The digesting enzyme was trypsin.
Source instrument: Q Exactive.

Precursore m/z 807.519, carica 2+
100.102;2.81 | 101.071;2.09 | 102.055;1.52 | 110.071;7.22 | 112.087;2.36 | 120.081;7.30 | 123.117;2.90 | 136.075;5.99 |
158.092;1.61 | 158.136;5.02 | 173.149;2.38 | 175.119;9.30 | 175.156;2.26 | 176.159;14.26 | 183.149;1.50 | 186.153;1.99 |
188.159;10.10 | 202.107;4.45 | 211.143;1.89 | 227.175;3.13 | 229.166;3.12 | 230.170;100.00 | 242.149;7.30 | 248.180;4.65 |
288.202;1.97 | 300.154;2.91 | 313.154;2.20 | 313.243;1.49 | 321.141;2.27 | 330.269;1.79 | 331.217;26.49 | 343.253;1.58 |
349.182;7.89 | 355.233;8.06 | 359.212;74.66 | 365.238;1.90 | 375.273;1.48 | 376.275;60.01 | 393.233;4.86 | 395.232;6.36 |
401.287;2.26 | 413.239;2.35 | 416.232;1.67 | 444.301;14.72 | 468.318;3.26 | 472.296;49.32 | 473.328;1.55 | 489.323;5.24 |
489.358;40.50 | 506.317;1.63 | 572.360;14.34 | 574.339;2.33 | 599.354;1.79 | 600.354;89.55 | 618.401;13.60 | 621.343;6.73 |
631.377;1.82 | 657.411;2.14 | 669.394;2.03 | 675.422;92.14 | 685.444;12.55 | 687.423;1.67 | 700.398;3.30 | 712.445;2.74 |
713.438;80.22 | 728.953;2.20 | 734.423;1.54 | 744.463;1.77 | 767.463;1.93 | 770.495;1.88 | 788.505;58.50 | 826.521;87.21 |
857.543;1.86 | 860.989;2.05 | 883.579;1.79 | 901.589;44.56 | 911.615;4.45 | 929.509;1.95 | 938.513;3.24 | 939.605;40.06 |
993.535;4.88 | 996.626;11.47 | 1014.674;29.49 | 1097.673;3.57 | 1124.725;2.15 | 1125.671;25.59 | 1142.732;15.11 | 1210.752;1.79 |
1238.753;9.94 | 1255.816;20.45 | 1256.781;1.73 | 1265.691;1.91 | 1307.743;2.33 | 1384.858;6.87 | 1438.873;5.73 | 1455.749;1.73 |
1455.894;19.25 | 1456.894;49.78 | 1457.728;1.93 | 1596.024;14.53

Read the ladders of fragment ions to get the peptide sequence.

With a charge of 2+, the precursor at m/z 807.519 amounts to 1613.023 Da as a neutral molecule.

Reading from the C-terminal end, the y series starts at water plus a proton (19.018):
y1 376.275: +357.257 = K(+229.16)
y2 489.358: +113.083 = L/I
y3 618.401: +129.043 = E
y4 675.422: +57.021 = G
y5 788.505: +113.083 = L/I
y6 901.589: +113.084 = L/I
y7 1014.674: +113.085 = L/I
y8 1142.732: +128.058 = Q
y9 1255.816: +113.084 = L/I
Between the last y ion and the whole peptide (MH+): 358.21 = E with the terminal +229.16

b series, N-terminal end first, starting from the mass of a proton (1.007):
b1 359.212: +358.205 = E with the terminal +229.16
b2 472.296: +113.084 = L/I
b3 600.354: +128.058 = Q
b4 713.438: +113.084 = L/I
b5 826.521: +113.083 = L/I
b6 939.605: +113.084 = L/I
b7 996.626: +57.021 = G
b8 1125.671: +129.045 = E
b9 1238.753: +113.082 = L/I
What remains between the final b ion and the whole peptide (MH+, less water)? 357.27 = K(+229.16)

Matched peptide: [TMT6plex]-ELQLLIGELK[TMT6plex]. Calculated mass: 1613.017 Da. Note that the steps do not separate L from I.

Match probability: 0.99
Fragment ions: 376.275 -> y1, 489.358 -> y2, 618.401 -> y3, 675.422 -> y4, 788.505 -> y5, 901.589 -> y6, 1014.674 -> y7, 1142.732 -> y8, 1255.816 -> y9, 359.212 -> b1, 472.296 -> b2, 600.354 -> b3, 713.438 -> b4, 826.521 -> b5, 939.605 -> b6, 996.626 -> b7, 1125.671 -> b8, 1238.753 -> b9, 657.411 -> y4-H2O, 770.495 -> y5-H2O, 883.579 -> y6-H2O, 1124.725 -> y8-H2O, 331.217 -> a1, 444.301 -> a2, 572.360 -> a3, 685.444 -> a4, 911.615 -> a6, 1097.673 -> a8, 1210.752 -> a9, 227.175 -> internal LL, 242.149 -> internal LQ, 300.154 -> internal IGE, 355.233 -> internal LQL, 413.239 -> internal LIGE, 468.318 -> internal LQLL, 101.071 -> immonium Q, 102.055 -> immonium E, 230.170 -> cleaved tag